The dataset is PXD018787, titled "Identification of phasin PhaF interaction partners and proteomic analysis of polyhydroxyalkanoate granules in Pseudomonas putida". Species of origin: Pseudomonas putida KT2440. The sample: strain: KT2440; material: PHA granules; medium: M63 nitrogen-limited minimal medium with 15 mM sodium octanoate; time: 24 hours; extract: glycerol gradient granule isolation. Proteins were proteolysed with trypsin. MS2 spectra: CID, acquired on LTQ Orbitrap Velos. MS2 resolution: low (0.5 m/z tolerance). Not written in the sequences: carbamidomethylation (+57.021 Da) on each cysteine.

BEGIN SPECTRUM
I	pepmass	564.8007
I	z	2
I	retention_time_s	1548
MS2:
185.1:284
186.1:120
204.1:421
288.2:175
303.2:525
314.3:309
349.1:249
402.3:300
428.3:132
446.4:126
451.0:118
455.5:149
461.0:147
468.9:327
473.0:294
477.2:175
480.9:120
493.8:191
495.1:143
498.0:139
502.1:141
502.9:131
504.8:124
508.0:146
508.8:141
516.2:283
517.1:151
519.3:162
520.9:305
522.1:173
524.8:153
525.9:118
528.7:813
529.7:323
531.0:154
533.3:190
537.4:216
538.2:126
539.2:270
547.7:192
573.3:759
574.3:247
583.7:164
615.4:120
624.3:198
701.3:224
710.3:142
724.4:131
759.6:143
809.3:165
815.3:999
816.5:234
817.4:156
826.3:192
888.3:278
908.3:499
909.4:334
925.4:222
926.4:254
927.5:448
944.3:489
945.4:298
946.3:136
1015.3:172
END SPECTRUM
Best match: IAENQGNVVGK [0.99]
Modified residues: none | Molecular formula: C47H81N15O17 | Explained intensity: 47% | Cleavages seen: 9 of 10 | Protein match: Outer membrane copper receptor OprC (oprC, Q88DI7) | Location: 604-614 | Measured neutral mass: 1127.587 Da
Matched peaks:
| m/z | ion |
|---|---|
| 185.1 | b2 |
| 204.1 | y2 |
| 303.2 | y3 |
| 314.3 | b3 |
| 402.3 | y4 |
| 428.3 | b4 |
| 473.0 | y9++ |
| 516.2 | y5 |
| 538.2 | b5-H2O |
| 539.2 | b5-NH3 |
| 573.3 | y6 |
| 574.3 | y6 isotope |
| 701.3 | y7 |
| 710.3 | b7-NH3 |
| 809.3 | b8-NH3 |
| 815.3 | y8 |
| 816.5 | y8 isotope |
| 826.3 | b8 |
| 925.4 | b9 |
| 926.4 | y9-H2O |
| 944.3 | y9 |
| 945.4 | y9 isotope |
| 1015.3 | y10 |